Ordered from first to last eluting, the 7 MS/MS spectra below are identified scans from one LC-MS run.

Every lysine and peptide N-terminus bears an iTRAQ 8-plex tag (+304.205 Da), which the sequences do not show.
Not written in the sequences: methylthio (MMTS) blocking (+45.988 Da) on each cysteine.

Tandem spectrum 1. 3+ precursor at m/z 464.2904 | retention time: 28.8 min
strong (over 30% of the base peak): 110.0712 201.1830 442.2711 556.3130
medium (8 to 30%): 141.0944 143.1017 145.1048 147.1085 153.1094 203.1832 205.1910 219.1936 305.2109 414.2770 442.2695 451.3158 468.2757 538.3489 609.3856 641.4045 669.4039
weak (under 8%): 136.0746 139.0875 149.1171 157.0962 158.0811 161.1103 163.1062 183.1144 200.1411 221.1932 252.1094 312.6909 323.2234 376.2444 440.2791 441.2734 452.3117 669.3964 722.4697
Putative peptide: HNLLASK
Estimated probability: 99%
Modified residues: only the fixed ones
Share of listed intensity explained: 46%
Ion assignments: 556.3130 [b2], 442.2711 [b1], 110.0712 [immonium H], 451.3158 [y1], 305.2109 [cleaved tag], 609.3856 [y3], 538.3489 [y2], 641.4045 [a3], 414.2770 [a1], 722.4697 [y4], 669.3964 [b3]

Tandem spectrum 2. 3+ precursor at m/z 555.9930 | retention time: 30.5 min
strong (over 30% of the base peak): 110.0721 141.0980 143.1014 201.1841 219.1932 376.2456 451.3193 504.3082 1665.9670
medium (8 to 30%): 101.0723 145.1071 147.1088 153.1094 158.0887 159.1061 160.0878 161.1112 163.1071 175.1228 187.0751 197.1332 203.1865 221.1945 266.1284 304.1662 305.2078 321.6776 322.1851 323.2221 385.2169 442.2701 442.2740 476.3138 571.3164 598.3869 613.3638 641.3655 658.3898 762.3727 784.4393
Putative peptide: AQHQLGEFK
Estimated probability: 90%
Modified residues: only the fixed ones
Share of listed intensity explained: 39%
Ion assignments: 110.0721 [immonium H], 504.3082 [b2], 376.2456 [b1], 451.3193 [y1], 598.3869 [y2], 641.3655 [b3], 784.4393 [y4], 385.2169 [b4^2], 476.3138 [a2], 101.0723 [immonium Q], 613.3638 [a3]

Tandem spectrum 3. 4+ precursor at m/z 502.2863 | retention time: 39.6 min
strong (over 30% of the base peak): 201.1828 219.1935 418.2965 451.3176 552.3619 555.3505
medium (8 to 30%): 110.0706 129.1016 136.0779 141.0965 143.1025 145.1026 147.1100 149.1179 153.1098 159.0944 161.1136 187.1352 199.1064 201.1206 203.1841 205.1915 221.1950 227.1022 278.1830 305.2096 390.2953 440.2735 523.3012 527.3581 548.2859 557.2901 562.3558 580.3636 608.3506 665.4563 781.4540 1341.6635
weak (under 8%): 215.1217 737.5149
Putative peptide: LHPEMSNLDLTK
Estimated probability: 99%
Modified residues: only the fixed ones
Share of listed intensity explained: 51%
Ion assignments: 451.3176 [y1], 418.2965 [b1], 555.3505 [b2], 552.3619 [y2], 110.0706 [immonium H], 227.1022 [PE internal], 781.4540 [b4], 557.2901 [b7^2], 199.1064 [PE-CO internal], 527.3581 [a2], 1341.6635 [b9], 390.2953 [a1], 665.4563 [y3], 278.1830 [b2^2], 548.2859 [b7-H2O^2]

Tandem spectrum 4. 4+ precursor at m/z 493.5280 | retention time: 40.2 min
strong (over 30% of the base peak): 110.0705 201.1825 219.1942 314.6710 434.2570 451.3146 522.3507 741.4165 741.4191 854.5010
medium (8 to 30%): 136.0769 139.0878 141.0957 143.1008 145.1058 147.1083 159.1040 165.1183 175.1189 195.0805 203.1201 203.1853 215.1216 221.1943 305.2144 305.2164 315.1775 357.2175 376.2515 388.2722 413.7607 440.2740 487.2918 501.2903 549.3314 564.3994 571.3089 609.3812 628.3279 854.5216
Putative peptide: EHGLIFMETSAK
Estimated probability: 99%
Modified residues: only the fixed ones
Share of listed intensity explained: 44%
Ion assignments: 451.3146 [y1], 314.6710 [b3^2], 434.2570 [b1], 110.0705 [immonium H], 522.3507 [y2], 741.4191 [b4], 854.5010 [b5], 571.3089 [b2], 501.2903 [b6^2], 628.3279 [b3], 609.3812 [y3]

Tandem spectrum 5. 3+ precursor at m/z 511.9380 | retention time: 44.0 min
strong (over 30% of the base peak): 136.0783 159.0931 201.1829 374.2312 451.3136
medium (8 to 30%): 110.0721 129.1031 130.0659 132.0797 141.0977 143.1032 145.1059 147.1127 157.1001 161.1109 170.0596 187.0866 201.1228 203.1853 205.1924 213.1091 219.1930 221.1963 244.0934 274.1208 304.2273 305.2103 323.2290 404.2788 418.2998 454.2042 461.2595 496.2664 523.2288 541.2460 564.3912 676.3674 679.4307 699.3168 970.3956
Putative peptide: CSWQDLK
Estimated probability: 99%
Modified residues: only the fixed ones
Share of listed intensity explained: 39%
Ion assignments: 159.0931 [immonium W], 451.3136 [y1], 541.2460 [b2], 523.2288 [b2-H2O], 454.2042 [b1], 305.2103 [cleaved tag], 679.4307 [y3], 564.3912 [y2], 970.3956 [b5], 699.3168 [a3]

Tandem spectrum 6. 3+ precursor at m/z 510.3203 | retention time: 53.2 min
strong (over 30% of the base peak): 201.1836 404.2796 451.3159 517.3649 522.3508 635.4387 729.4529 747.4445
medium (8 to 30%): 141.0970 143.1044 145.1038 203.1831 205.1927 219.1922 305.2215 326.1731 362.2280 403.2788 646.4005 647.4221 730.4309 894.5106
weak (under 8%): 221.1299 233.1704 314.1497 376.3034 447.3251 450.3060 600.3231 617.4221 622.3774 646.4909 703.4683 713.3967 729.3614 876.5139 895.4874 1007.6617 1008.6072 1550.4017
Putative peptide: VLETFLAK
Estimated probability: 99%
Modified residues: only the fixed ones
Share of listed intensity explained: 58%
Ion assignments: 404.2796 [b1], 522.3508 [y2], 729.4529 [b4-H2O], 451.3159 [y1], 517.3649 [b2], 635.4387 [y3], 747.4445 [b4], 646.4005 [b3], 894.5106 [b5], 617.4221 [y3-H2O], 876.5139 [b5-H2O]

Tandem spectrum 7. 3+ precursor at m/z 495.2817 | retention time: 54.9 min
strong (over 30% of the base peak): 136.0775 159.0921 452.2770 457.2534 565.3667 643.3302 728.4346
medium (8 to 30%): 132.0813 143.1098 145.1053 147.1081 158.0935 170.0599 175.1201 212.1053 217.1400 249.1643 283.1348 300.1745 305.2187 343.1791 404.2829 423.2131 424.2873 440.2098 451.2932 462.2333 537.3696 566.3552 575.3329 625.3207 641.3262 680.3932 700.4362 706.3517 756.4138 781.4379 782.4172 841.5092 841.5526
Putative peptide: FLYIWPNAR
Estimated probability: 99%
Modified residues: only the fixed ones
Share of listed intensity explained: 67%
Ion assignments: 457.2534 [y4], 643.3302 [y5], 159.0921 [immonium W], 452.2770 [b1], 565.3667 [b2], 136.0775 [immonium Y], 728.4346 [b3], 175.1201 [y1], 756.4138 [y6], 537.3696 [a2], 424.2873 [a1], 158.0935 [y1-NH3], 212.1053 [PN internal], 700.4362 [a3], 343.1791 [y3-NH3], 841.5092 [b4]

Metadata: Sample organism: Homo sapiens. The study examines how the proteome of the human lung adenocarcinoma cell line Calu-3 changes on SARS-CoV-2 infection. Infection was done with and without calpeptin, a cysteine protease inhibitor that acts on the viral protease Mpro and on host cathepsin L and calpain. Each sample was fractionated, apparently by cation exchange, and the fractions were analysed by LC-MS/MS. Protein cleavage by trypsin. Measured on TripleTOF 5600.